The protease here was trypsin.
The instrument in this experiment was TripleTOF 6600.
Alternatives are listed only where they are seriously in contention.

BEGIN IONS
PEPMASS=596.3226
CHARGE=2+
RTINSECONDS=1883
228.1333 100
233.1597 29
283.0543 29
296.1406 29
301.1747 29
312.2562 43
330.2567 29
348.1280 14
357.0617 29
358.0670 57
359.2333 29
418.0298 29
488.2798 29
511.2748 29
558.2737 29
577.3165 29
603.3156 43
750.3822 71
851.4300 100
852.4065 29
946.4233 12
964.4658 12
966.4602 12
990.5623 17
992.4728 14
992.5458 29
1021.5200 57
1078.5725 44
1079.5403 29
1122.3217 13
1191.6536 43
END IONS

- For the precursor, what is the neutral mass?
  1190.631 Da, i.e. (m/z − 1.00728) × 2.

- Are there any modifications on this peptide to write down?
  No, none to report.

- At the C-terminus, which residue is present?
  R, that is, arginine.

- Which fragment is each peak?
  359.2333 = y3 +LAR, 488.2798 = y4 +E, 603.3156 = y5 +D, 750.3822 = y6 +F, 851.4300 = y7 +T, 1021.5200 = y9 +GL, 511.2748 = y9 2+, 1078.5725 = y10 +G, 228.1333 = b3 +IGG

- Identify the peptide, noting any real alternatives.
  IGGLTFDELAR
Assignment confidence: 0.99

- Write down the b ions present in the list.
  b3.

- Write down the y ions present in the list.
  y3, y4, y5, y6, y7, y9 and y10.

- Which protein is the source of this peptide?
  glutamate synthase (ferredoxin) (LOC101506279, A0A1S2XST0), residues 858 to 868.